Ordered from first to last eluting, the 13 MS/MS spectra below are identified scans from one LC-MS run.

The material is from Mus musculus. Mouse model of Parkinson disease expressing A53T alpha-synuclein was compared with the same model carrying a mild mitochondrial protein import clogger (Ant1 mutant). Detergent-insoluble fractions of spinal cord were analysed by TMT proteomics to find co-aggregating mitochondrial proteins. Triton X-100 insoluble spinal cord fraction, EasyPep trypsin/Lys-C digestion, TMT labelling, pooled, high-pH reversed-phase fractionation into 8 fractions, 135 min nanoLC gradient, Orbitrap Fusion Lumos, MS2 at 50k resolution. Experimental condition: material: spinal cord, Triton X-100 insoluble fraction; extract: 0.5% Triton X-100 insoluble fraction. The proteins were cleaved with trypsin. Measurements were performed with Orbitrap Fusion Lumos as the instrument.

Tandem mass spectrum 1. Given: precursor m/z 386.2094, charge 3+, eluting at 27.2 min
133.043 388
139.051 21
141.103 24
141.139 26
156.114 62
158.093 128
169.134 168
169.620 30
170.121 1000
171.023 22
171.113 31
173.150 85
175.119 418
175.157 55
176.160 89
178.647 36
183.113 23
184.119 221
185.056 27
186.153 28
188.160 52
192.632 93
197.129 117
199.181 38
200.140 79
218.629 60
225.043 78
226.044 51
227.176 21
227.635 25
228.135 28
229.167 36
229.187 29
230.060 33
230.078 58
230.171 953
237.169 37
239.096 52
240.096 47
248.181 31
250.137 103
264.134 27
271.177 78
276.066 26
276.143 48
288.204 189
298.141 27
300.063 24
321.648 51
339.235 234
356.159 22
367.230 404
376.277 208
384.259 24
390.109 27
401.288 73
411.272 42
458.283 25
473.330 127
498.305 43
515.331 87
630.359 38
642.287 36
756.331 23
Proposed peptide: (tmt)-HC(cam)DNLLR
ID confidence: confident
PTMs: a TMT 6/10/11-plex tag on the N-terminus and carbamidomethylation on C2
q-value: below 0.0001
Neutral mass: 1155.606 Da
Order not shown by the fragments: none
Identified fragments:
| m/z | ion |
|---|---|
| 133.043 | immonium C(cam) |
| 158.093 | y1-NH3 |
| 175.119 | y1 |
| 184.119 | b1++ |
| 192.632 | y3-NH3++ |
| 230.171 | tag ion |
| 264.134 | b2++ |
| 271.177 | y2-NH3 |
| 288.204 | y2 |
| 321.648 | b3++ |
| 339.235 | a1 |
| 367.230 | b1 |
| 384.259 | y3-NH3 |
| 390.109 | int. C(cam)DN |
| 401.288 | y3 |
| 498.305 | y4-NH3 |
| 515.331 | y4 |
| 630.359 | y5 |
| 642.287 | b3 |
| 756.331 | b4 |

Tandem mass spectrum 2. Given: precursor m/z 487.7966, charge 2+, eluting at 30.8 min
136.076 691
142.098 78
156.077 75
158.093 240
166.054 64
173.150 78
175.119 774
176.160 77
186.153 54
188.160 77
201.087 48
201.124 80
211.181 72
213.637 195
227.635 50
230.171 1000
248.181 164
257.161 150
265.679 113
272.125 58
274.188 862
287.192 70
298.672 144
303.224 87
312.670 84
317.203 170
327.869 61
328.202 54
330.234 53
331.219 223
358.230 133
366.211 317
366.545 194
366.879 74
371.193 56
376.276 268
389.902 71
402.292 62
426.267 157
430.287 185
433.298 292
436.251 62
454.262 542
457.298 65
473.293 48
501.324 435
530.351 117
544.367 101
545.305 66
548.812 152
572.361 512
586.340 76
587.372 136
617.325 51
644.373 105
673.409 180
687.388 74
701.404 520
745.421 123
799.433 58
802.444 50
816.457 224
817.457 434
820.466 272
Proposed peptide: (tmt)-TVAAEVR
ID confidence: confident
PTMs: a TMT 6/10/11-plex tag on the N-terminus
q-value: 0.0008
Neutral mass: 973.579 Da
Order not shown by the fragments: none
Identified fragments:
| m/z | ion |
|---|---|
| 158.093 | y1-NH3 |
| 175.119 | y1 |
| 230.171 | tag ion |
| 257.161 | y2-NH3 |
| 272.125 | int. AAE |
| 274.188 | y2 |
| 303.224 | a1 |
| 331.219 | b1 |
| 371.193 | int. VAAE |
| 402.292 | a2 |
| 430.287 | b2 |
| 501.324 | b3 |
| 544.367 | a4 |
| 545.305 | y5 |
| 572.361 | b4 |
| 644.373 | y6 |
| 673.409 | a5 |
| 701.404 | b5 |

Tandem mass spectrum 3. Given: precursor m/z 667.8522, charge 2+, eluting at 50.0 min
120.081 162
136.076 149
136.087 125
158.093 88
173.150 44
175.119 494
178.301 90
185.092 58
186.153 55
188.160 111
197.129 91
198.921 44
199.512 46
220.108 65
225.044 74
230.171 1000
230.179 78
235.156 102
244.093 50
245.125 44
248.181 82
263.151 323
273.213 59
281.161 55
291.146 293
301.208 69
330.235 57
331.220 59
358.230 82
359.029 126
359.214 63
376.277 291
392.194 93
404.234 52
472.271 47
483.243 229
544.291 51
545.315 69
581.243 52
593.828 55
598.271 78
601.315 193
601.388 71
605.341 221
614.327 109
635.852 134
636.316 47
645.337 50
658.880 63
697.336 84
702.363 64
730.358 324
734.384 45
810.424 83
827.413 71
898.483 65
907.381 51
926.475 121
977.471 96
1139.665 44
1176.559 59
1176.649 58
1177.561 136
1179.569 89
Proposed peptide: (tmt)-QNEEPVFSR
ID confidence: confident
PTMs: a TMT 6/10/11-plex tag on the N-terminus
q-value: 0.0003
Neutral mass: 1333.690 Da
Order not shown by the fragments: F7-S8
Identified fragments:
| m/z | ion |
|---|---|
| 120.081 | immonium F |
| 158.093 | y1-NH3 |
| 175.119 | y1 |
| 230.171 | tag ion |
| 245.125 | y2-NH3 |
| 330.235 | a1 |
| 358.230 | b1 |
| 392.194 | y3-NH3 |
| 472.271 | b2 |
| 601.315 | b3 |
| 605.341 | y5 |
| 702.363 | a4 |
| 730.358 | b4 |
| 734.384 | y6 |
| 827.413 | b5 |
| 898.483 | a6 |
| 926.475 | b6 |
| 977.471 | y8 |

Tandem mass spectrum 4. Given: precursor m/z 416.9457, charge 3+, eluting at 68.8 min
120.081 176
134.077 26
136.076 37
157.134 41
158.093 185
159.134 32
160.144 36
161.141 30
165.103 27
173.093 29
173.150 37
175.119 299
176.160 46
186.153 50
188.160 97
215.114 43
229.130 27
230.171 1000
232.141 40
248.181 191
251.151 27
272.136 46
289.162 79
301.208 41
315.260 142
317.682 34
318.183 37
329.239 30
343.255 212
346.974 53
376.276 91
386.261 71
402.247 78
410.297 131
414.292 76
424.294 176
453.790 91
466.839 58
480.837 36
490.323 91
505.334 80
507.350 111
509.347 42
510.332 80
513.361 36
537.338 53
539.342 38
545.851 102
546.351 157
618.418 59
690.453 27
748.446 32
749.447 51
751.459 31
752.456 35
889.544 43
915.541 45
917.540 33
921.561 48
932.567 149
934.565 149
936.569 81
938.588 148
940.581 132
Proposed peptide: (tmt)-IFK(tmt)LGGR
ID confidence: confident
PTMs: a TMT 6/10/11-plex tag on the N-terminus and a TMT 6/10/11-plex tag on K3
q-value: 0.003
Neutral mass: 1247.815 Da
Order not shown by the fragments: none
Identified fragments:
| m/z | ion |
|---|---|
| 120.081 | immonium F |
| 158.093 | y1-NH3 |
| 175.119 | y1 |
| 215.114 | y2-NH3 |
| 230.171 | tag ion |
| 232.141 | y2 |
| 272.136 | y3-NH3 |
| 289.162 | y3 |
| 315.260 | a1 |
| 343.255 | b1 |
| 402.247 | y4 |
| 424.294 | b3++ |
| 453.790 | y6++ |
| 480.837 | b4++ |
| 490.323 | b2 |
| 509.347 | b5++ |
| 618.418 | int. FK(tmt)L |
| 889.544 | y6-NH3 |

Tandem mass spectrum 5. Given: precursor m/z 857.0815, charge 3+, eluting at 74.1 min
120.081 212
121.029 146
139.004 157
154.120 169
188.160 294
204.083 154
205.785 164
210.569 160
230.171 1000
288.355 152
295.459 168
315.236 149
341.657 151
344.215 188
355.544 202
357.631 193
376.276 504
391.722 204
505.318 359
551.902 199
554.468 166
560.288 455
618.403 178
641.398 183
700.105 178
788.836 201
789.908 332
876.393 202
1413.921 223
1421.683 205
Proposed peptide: (tmt)-NTDNSDDNRAEDNFNLEK(tmt)
ID confidence: probable
PTMs: a TMT 6/10/11-plex tag on the N-terminus and a TMT 6/10/11-plex tag on K18
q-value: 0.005
Neutral mass: 2568.223 Da
Order not shown by the fragments: T2-D3, N4-D6, N8-D12, N13-N15
Identified fragments:
| m/z | ion |
|---|---|
| 120.081 | immonium F |
| 230.171 | tag ion |
| 344.215 | b1 |
| 376.276 | y1 |
| 505.318 | y2 |
| 560.288 | b3 |
| 618.403 | y3 |
| 788.836 | b12++ |
| 789.908 | y11++ |
| 876.393 | b6 |

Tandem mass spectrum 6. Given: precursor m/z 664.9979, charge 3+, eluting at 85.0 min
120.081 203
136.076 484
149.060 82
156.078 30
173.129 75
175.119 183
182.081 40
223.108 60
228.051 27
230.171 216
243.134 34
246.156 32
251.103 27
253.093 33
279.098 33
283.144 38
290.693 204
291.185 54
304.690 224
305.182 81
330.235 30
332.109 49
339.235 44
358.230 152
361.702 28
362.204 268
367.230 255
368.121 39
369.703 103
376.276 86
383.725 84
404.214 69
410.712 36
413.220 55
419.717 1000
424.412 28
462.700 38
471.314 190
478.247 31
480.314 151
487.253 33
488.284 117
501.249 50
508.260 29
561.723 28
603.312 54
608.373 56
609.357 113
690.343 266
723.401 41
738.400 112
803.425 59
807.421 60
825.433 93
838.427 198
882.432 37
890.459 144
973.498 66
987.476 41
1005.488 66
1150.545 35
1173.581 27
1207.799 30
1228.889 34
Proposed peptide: (tmt)-HLEESYDSLSDELAR
ID confidence: confident
PTMs: a TMT 6/10/11-plex tag on the N-terminus
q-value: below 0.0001
Neutral mass: 1991.972 Da
Order not shown by the fragments: E12-L13
Identified fragments:
| m/z | ion |
|---|---|
| 136.076 | immonium Y |
| 175.119 | y1 |
| 230.171 | tag ion |
| 246.156 | y2 |
| 305.182 | b3++ |
| 332.109 | int. SDE |
| 339.235 | a1 |
| 367.230 | b1 |
| 369.703 | b4++ |
| 404.214 | b5-H2O++ |
| 413.220 | b5++ |
| 480.314 | b2 |
| 488.284 | y4 |
| 603.312 | y5 |
| 609.357 | b3 |
| 690.343 | y6 |
| 738.400 | b4 |
| 803.425 | y7 |
| 807.421 | b5-H2O |
| 825.433 | b5 |
| 890.459 | y8 |
| 987.476 | y9-H2O |
| 1005.488 | y9 |
| 1150.545 | y10-H2O |

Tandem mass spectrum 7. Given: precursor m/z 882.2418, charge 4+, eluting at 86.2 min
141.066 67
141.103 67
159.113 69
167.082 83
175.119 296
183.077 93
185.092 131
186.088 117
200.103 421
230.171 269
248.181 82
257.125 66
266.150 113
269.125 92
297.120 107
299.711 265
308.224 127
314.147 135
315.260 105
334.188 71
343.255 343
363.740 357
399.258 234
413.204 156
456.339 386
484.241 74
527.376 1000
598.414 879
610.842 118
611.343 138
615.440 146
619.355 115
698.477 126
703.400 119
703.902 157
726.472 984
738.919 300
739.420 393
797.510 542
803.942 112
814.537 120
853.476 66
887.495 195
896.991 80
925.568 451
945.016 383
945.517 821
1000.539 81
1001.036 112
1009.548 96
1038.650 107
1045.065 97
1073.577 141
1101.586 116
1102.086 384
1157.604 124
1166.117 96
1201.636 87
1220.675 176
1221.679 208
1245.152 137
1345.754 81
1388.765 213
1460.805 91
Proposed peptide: (tmt)-ILAAQAQLSAQGGAQPSVEAPAPPRPTATQLTR
ID confidence: probable
PTMs: a TMT 6/10/11-plex tag on the N-terminus
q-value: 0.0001
Neutral mass: 3524.938 Da
Order not shown by the fragments: S9-Q11, G12-Q15, P16-E19, P21-A22, P23-R25, P26-T32
Identified fragments:
| m/z | ion |
|---|---|
| 167.082 | int. PS-H2O |
| 175.119 | y1 |
| 185.092 | int. PS |
| 186.088 | int. QG |
| 200.103 | int. AQ |
| 230.171 | tag ion |
| 257.125 | int. AQG |
| 266.150 | int. PAP |
| 314.147 | int. AQGG |
| 315.260 | a1 |
| 343.255 | b1 |
| 413.204 | int. PSVE |
| 456.339 | b2 |
| 484.241 | int. PSVEA |
| 527.376 | b3 |
| 598.414 | b4 |
| 610.842 | y11-NH3++ |
| 611.343 | y11-NH3++ isotope |
| 619.355 | y11++ |
| 698.477 | a5 |
| 703.400 | y13++ |
| 703.902 | y13++ isotope |
| 726.472 | b5 |
| 738.919 | y14++ |
| 739.420 | y14++ isotope |
| 797.510 | b6 |
| 887.495 | y8 |
| 925.568 | b7 |
| 945.016 | y18++ |
| 945.517 | y18++ isotope |
| 1038.650 | b8 |
| 1101.586 | y22++ |
| 1220.675 | y11-NH3 |
| 1221.679 | y11-NH3 isotope |
| 1388.765 | y13-NH3 |

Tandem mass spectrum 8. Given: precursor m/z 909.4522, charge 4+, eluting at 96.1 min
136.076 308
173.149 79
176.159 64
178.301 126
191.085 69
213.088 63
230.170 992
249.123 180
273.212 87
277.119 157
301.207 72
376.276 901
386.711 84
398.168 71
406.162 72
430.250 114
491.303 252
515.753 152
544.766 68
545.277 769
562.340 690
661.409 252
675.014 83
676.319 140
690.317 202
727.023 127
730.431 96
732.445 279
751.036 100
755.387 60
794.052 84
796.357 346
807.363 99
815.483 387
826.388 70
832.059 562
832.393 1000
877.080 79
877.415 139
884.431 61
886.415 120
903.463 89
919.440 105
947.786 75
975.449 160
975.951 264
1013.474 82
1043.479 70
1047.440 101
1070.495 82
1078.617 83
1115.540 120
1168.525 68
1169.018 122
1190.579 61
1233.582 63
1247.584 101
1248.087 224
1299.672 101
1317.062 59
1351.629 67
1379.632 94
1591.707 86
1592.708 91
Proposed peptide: (tmt)-AEDAREEGYEPDK(tmt)TEAEDYVM(ox)AVADK(tmt)
ID confidence: confident
PTMs: a TMT 6/10/11-plex tag on the N-terminus, a TMT 6/10/11-plex tag on K13, oxidation on M21 and a TMT 6/10/11-plex tag on K26
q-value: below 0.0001
Neutral mass: 3633.780 Da
Order not shown by the fragments: A4-R5, G8-E10, P11-D12, K13-E15, A16-D18
Identified fragments:
| m/z | ion |
|---|---|
| 136.076 | immonium Y |
| 213.088 | int. PD |
| 230.170 | tag ion |
| 273.212 | a1 |
| 301.207 | b1 |
| 376.276 | y1 |
| 386.711 | b5++ |
| 430.250 | b2 |
| 491.303 | y2 |
| 515.753 | b7++ |
| 545.277 | b3 |
| 562.340 | y3 |
| 661.409 | y4 |
| 690.317 | b10++ |
| 727.023 | b15+++ |
| 732.445 | y5 |
| 755.387 | b5-NH3 |
| 796.357 | b12++ |
| 815.483 | y6-CH4SO |
| 832.059 | b18+++ |
| 832.393 | b18+++ isotope |
| 884.431 | b6-NH3 |
| 886.415 | b19+++ |
| 919.440 | b20+++ |
| 1013.474 | b7-NH3 |
| 1070.495 | b8-NH3 |
| 1247.584 | b18++ |
| 1248.087 | b18++ isotope |
| 1351.629 | a10 |
| 1379.632 | b10 |
| 1591.707 | b12 |
| 1592.708 | b12 isotope |

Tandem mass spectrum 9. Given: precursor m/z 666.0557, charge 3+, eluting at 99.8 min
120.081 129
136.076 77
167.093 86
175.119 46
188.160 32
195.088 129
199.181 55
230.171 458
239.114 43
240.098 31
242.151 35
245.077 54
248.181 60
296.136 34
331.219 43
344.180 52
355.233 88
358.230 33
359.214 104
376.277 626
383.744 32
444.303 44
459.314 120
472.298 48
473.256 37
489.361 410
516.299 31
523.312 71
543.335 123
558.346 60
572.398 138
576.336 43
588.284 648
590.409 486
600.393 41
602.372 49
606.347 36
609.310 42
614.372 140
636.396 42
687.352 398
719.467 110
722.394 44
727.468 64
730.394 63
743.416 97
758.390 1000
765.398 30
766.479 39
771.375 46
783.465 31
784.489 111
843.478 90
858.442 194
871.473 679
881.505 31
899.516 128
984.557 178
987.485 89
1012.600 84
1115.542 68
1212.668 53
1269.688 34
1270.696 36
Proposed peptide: (tmt)-ENDVALIIDGHTLK(tmt)
ID confidence: confident
PTMs: a TMT 6/10/11-plex tag on the N-terminus and a TMT 6/10/11-plex tag on K14
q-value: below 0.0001
Neutral mass: 1995.145 Da
Order not shown by the fragments: none
Identified fragments:
| m/z | ion |
|---|---|
| 167.093 | int. GH-CO |
| 195.088 | int. GH |
| 230.171 | tag ion |
| 239.114 | int. HT |
| 296.136 | int. GHT |
| 331.219 | a1 |
| 355.233 | y4-H2O++ |
| 359.214 | b1 |
| 376.277 | y1 |
| 383.744 | y5-H2O++ |
| 473.256 | b2 |
| 489.361 | y2 |
| 572.398 | y3-H2O |
| 588.284 | b3 |
| 590.409 | y3 |
| 687.352 | b4 |
| 727.468 | y4 |
| 730.394 | a5 |
| 758.390 | b5 |
| 766.479 | y5-H2O |
| 784.489 | y5 |
| 843.478 | a6 |
| 871.473 | b6 |
| 881.505 | y6-H2O |
| 899.516 | y6 |
| 984.557 | b7 |
| 1012.600 | y7 |
| 1212.668 | b9 |
| 1269.688 | b10 |
| 1270.696 | b10 isotope |
Likely also present: (tmt)-ELAAEDEQVFLM(ox)K(tmt)/3 at m/z 666.36, with b2 472.298, y2 523.312, b3 543.335, b4 614.372, y3 636.396, b5 743.416, y4 783.465, b6 858.442, b7 987.485, b8 1115.542

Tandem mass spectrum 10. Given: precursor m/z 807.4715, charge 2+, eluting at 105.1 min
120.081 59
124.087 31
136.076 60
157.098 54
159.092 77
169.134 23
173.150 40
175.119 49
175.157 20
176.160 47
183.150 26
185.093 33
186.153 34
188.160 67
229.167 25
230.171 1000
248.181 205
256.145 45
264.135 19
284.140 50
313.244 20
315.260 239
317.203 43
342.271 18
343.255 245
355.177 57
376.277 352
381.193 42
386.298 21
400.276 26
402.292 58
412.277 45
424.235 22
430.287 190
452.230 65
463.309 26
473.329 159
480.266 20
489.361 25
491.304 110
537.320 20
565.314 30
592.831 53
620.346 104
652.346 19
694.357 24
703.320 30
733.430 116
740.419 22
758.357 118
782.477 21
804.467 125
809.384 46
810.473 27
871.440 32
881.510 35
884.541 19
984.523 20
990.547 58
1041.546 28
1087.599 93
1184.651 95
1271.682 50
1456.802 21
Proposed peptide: (tmt)-ISPPWALEDK(tmt)
ID confidence: confident
PTMs: a TMT 6/10/11-plex tag on the N-terminus and a TMT 6/10/11-plex tag on K10
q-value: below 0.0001
Neutral mass: 1612.928 Da
Order not shown by the fragments: none
Identified fragments:
| m/z | ion |
|---|---|
| 157.098 | int. SP-CO |
| 159.092 | immonium W |
| 185.093 | int. SP |
| 230.171 | tag ion |
| 256.145 | int. PW-CO |
| 284.140 | int. PW |
| 315.260 | a1 |
| 343.255 | b1 |
| 355.177 | int. PWA |
| 376.277 | y1 |
| 381.193 | int. PPW |
| 402.292 | a2 |
| 412.277 | b2-H2O |
| 430.287 | b2 |
| 452.230 | int. PPWA |
| 491.304 | y2 |
| 565.314 | int. PPWAL |
| 592.831 | y8++ |
| 620.346 | y3 |
| 694.357 | int. PPWALE |
| 733.430 | y4 |
| 782.477 | a5 |
| 804.467 | y5 |
| 810.473 | b5 |
| 881.510 | b6 |
| 990.547 | y6 |
| 1087.599 | y7 |
| 1184.651 | y8 |
| 1271.682 | y9 |

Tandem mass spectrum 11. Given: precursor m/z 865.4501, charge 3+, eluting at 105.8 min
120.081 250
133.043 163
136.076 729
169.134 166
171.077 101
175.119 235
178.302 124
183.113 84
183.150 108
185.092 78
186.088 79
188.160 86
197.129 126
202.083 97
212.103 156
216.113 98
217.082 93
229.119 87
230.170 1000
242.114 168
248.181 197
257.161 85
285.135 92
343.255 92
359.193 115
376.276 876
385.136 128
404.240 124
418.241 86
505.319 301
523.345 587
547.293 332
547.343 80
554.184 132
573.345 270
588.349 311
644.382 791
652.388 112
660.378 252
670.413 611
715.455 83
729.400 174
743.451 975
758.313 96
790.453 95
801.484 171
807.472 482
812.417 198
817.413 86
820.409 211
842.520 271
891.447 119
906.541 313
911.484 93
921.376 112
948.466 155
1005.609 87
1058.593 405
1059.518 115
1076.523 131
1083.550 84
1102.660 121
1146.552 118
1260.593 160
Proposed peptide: (tmt)-LTEAVVTDYLNSGNANDAVSGVR
ID confidence: confident
PTMs: a TMT 6/10/11-plex tag on the N-terminus
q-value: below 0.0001
Neutral mass: 2593.328 Da
Order not shown by the fragments: T2-E3, T7-D8, Y9-L10, G13-A15, N16-D17, A18-V19, S20-V22
Identified fragments:
| m/z | ion |
|---|---|
| 136.076 | immonium Y |
| 175.119 | y1 |
| 230.170 | tag ion |
| 257.161 | y2-NH3 |
| 343.255 | b1 |
| 418.241 | y4 |
| 573.345 | b3 |
| 588.349 | y6 |
| 644.382 | b4 |
| 715.455 | a5 |
| 743.451 | b5 |
| 817.413 | y8 |
| 842.520 | b6 |
| 1058.593 | b8 |
| 1059.518 | y11 |
| 1146.552 | y12 |
| 1260.593 | y13 |

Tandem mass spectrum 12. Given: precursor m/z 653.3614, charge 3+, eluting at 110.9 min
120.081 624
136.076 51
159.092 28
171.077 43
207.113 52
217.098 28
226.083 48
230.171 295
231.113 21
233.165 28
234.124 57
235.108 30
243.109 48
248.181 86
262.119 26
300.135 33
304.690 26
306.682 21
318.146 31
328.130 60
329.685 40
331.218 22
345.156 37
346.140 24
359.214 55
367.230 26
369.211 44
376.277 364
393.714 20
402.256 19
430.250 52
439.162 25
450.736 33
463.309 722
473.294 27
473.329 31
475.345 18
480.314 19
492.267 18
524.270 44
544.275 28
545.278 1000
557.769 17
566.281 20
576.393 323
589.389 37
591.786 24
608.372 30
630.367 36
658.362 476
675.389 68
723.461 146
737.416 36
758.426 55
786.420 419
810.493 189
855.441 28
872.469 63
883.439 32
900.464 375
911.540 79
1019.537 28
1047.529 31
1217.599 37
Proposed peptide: (tmt)-EADIQNFTSFISK(tmt)
ID confidence: confident
PTMs: a TMT 6/10/11-plex tag on the N-terminus and a TMT 6/10/11-plex tag on K13
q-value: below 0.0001
Neutral mass: 1957.062 Da
Order not shown by the fragments: none
Identified fragments:
| m/z | ion |
|---|---|
| 120.081 | immonium F |
| 207.113 | int. SF-CO |
| 217.098 | int. SF-H2O |
| 230.171 | tag ion |
| 234.124 | int. NF-CO |
| 235.108 | int. SF |
| 243.109 | int. QN |
| 262.119 | int. NF |
| 331.218 | a1 |
| 359.214 | b1 |
| 376.277 | y1 |
| 402.256 | a2 |
| 430.250 | b2 |
| 463.309 | y2 |
| 545.278 | b3 |
| 576.393 | y3 |
| 630.367 | a4 |
| 658.362 | b4 |
| 723.461 | y4 |
| 758.426 | a5 |
| 786.420 | b5 |
| 810.493 | y5 |
| 872.469 | a6 |
| 883.439 | b6-NH3 |
| 900.464 | b6 |
| 911.540 | y6 |
| 1019.537 | a7 |
| 1047.529 | b7 |
| 1217.599 | b9-H2O |

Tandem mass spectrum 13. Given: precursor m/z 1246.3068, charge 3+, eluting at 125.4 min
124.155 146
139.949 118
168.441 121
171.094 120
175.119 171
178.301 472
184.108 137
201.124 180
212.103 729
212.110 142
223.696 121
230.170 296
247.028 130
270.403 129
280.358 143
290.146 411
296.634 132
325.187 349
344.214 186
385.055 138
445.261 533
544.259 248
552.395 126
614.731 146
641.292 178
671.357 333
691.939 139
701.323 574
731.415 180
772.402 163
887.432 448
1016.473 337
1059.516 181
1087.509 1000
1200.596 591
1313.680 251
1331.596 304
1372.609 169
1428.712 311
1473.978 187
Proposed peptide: (tmt)-NTPETDEALIDPNILSLNILSSGYVHPAQDDR
ID confidence: probable
PTMs: a TMT 6/10/11-plex tag on the N-terminus
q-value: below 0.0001
Neutral mass: 3735.899 Da
Order not shown by the fragments: P3-E4, P12-L20, S21-H26, P27-D30
Identified fragments:
| m/z | ion |
|---|---|
| 175.119 | y1 |
| 184.108 | int. PN-CO |
| 201.124 | int. LS |
| 212.103 | int. PN |
| 230.170 | tag ion |
| 290.146 | y2 |
| 325.187 | int. PNI |
| 344.214 | b1 |
| 445.261 | b2 |
| 671.357 | b4 |
| 701.323 | y6 |
| 772.402 | b5 |
| 887.432 | b6 |
| 1016.473 | b7 |
| 1059.516 | a8 |
| 1087.509 | b8 |
| 1200.596 | b9 |
| 1313.680 | b10 |
| 1331.596 | y12 |
| 1428.712 | b11 |